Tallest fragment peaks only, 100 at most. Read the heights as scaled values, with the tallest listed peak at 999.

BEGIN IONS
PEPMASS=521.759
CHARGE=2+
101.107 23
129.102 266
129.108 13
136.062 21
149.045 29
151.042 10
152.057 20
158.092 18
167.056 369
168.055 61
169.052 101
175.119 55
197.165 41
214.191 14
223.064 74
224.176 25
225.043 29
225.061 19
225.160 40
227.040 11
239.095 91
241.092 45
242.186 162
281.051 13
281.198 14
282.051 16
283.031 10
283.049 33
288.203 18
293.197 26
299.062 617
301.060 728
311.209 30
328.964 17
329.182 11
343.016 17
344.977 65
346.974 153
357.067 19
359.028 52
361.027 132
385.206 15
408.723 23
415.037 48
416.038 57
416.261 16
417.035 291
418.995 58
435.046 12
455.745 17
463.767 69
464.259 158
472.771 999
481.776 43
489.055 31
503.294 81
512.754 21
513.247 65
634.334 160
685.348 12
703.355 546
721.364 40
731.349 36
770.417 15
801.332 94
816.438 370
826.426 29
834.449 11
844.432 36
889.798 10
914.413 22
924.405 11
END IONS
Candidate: KLS(ph)MSQLR
Estimated probability: 0.99
Formula: C40H76N13O15PS
Calculated mass: 1041.5042 Da
Neutral mass: 1041.503 Da
Explained peaks: 101.11 -> a1; 158.09 -> y1-NH3; 175.12 -> y1; 214.19 -> a2; 224.18 -> b2-H2O; 225.16 -> b2-NH3; 242.19 -> b2; 288.20 -> y2; 311.21 -> b3-H3PO4; 329.18 -> internal SQL; 408.72 -> y7-H3PO4 2+; 416.26 -> y3; 472.77 -> precursor-H3PO4 2+; 503.29 -> y4; 512.75 -> precursor-H2O 2+; 513.25 -> precursor-NH3 2+; 634.33 -> y5; 703.36 -> y6-H3PO4; 770.42 -> b7-H3PO4; 801.33 -> y6; 816.44 -> y7-H3PO4; 914.41 -> y7

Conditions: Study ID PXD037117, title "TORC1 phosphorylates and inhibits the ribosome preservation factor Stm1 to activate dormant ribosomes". The study covers Saccharomyces cerevisiae and Homo sapiens. Measurements were performed with Orbitrap Fusion Lumos as the instrument.